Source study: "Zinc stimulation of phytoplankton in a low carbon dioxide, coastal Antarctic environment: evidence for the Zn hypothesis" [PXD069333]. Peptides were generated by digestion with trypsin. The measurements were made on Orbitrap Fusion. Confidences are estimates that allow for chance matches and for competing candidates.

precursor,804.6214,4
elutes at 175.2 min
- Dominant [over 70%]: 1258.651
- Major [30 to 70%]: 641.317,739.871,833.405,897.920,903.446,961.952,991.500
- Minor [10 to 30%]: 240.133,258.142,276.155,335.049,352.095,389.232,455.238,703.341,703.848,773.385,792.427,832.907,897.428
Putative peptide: AFVHWYVGEGM[Oxidation]EEGEFSEAREDLAALEK (probable)
Elemental formula: C143H207N35O48S
Monoisotopic mass: 3214.4553 Da
Precursor mass error: +0.4 ppm
Matched intensity: 42%
Bonds covered: 9 of 27
Fragment matches: 903.45 b7, 739.87 y13^2+, 641.32 b5, 961.95 y17^2+, 832.91 y15^2+, 897.43 y16^2+, 258.14 y2-18, 455.24 b4, 276.16 y2, 389.23 y3